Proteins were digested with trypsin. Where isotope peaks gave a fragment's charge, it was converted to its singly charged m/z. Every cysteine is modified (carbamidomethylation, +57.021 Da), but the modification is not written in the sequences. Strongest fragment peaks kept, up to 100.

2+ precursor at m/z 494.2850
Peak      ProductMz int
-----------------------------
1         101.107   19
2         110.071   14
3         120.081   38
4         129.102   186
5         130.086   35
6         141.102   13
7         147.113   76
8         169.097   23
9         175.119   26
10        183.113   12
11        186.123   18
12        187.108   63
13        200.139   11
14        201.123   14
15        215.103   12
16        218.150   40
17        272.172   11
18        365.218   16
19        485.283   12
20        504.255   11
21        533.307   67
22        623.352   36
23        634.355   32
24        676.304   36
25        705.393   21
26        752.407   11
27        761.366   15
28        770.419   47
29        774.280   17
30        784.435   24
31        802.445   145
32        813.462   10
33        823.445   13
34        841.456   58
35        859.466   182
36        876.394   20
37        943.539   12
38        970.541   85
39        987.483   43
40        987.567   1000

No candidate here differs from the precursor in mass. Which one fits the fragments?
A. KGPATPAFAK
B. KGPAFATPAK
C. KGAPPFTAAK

A, i.e. KGPATPAFAK. Counting the matched b and y ions gives 12 for A, 9 for B and 8 for C.

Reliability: 0.99
Marked peaks: 147.113 [y1]; 218.150 [y2]; 365.218 [y3]; 533.307 [y5]; 634.355 [y6]; 705.393 [y7]; 802.445 [y8]; 859.466 [y9]; 186.123 [b2]; 623.352 [b7]; 770.419 [b8]; 841.456 [b9]; 129.102 [y1-H2O]; 130.086 [y1-NH3]; 200.139 [y2-H2O]; 201.123 [y2-NH3]; 784.435 [y8-H2O]; 169.097 [b2-NH3]; 752.407 [b8-H2O]; 823.445 [b9-H2O]; 101.107 [a1]; 813.462 [a9]; 485.283 [precursor-H2O++]; 987.567 [precursor]; 120.081 [imm F]